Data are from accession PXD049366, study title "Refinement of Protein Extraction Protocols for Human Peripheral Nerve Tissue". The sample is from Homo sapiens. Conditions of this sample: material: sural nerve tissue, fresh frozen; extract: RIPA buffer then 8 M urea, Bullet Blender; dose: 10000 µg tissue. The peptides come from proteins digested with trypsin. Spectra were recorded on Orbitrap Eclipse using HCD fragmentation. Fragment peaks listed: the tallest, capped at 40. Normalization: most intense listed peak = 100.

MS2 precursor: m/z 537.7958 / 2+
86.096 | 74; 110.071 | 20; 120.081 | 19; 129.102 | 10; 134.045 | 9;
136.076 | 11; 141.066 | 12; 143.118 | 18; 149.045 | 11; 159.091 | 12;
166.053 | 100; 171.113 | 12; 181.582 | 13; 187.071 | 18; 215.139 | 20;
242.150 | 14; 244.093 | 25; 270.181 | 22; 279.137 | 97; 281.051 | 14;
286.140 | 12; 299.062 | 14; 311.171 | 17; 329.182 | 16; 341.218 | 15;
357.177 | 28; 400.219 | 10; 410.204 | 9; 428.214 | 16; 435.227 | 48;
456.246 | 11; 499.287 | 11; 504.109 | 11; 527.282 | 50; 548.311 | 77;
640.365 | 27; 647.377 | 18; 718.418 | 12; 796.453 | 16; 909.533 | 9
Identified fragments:
166.053,y1 +M(ox)
279.137,y2 +L
435.227,y4 +GV
548.311,y5 +I
647.377,y6 +V
718.418,y7 +A
187.071,b2 +AD
244.093,b3 +G
357.177,b4 +L
428.214,b5 +A
527.282,b6 +V
640.365,b7 +I
796.453,b9 +GV
909.533,b10 +L
215.139,y2-CH4SO
410.204,b5-H2O
329.182,a4
400.219,a5
499.287,a6
143.118,int. GL-CO
171.113,int. GL
242.150,int. GLA
270.181,int. VIG
286.140,int. DGL
341.218,int. GLAV
86.096,imm L/I
Best candidate: ADGLAVIGVLM(ox)
P(correct): 99%
Monoisotopic mass: 1073.5791 Da; Precursor error: -1.9 ppm; Bond coverage: 8 of 10; From protein: Carbonic anhydrase 1 (CA1, P00915); Residues: 139-149; Species: Homo sapiens; Termini: one end was not made by the enzyme